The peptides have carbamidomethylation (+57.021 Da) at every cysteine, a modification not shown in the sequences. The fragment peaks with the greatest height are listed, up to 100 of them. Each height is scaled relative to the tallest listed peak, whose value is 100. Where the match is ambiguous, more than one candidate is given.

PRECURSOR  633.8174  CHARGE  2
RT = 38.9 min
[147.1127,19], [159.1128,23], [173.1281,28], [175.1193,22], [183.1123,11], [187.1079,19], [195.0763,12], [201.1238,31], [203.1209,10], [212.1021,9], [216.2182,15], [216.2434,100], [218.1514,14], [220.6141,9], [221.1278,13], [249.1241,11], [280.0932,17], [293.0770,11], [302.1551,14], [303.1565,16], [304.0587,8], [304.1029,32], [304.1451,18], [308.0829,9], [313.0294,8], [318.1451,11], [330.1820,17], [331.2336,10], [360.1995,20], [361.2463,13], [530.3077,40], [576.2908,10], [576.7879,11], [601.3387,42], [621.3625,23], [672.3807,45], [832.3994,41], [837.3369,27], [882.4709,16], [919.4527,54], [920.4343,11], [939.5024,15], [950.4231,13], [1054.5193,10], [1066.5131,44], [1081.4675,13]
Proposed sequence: VTFSCAAGLGQR 0.99
Modifications: only the fixed ones
Elemental formula: C53H87N17O17S
Protein match: Dynactin subunit 1 (DCTN1, A0A3Q1LJA4)
Position in protein: 1284-1295
Taxon: Bos taurus
Identified fragments:
173.1281  a2
175.1193  y1
183.1123  b2-H2O
201.1238  b2
221.1278  int TF-CO
249.1241  int TF
330.1820  b3-H2O
360.1995  y3
530.3077  y5
601.3387  y6
672.3807  y7
1066.5131  y10

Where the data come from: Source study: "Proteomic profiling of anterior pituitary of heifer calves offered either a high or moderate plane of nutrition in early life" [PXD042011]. The specimen is from Bos taurus. The sample was digested using trypsin. The instrument in this experiment was Q Exactive HF; ions were fragmented by HCD.